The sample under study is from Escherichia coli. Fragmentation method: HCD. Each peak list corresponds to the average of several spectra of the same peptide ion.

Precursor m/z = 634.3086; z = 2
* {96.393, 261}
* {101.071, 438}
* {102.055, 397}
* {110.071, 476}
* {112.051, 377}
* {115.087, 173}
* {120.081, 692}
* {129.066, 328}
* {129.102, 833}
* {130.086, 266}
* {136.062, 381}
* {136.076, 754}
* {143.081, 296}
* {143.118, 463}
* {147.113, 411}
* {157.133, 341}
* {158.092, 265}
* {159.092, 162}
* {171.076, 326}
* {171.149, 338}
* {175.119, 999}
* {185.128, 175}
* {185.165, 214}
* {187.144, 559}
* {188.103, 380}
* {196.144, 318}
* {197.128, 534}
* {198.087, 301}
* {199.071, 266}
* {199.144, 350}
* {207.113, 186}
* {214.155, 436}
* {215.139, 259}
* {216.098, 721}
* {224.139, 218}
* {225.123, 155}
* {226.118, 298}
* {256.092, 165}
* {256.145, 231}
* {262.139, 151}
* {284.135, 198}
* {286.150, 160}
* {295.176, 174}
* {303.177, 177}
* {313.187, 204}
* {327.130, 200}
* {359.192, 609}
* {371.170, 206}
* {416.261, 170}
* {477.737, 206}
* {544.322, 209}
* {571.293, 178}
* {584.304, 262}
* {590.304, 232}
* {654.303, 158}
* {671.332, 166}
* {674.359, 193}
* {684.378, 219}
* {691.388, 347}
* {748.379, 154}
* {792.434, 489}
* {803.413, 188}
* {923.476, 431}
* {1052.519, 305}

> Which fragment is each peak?
175.119 [y1], 303.177 [y2], 416.261 [y3], 544.322 [y4], 691.388 [y5], 792.434 [y6], 923.476 [y7], 1052.519 [y8], 216.098 [b2], 158.092 [y1-NH3], 286.150 [y2-NH3], 674.359 [y5-NH3], 198.087 [b2-H2O], 199.071 [b2-NH3], 327.130 [b3-H2O], 188.103 [a2], 101.071 [imm(Q)], 102.055 [imm(E)], 120.081 [imm(F)]

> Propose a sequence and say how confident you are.
NTEMTFQIQR
Probability correct: 0.99

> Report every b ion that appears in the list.
b2.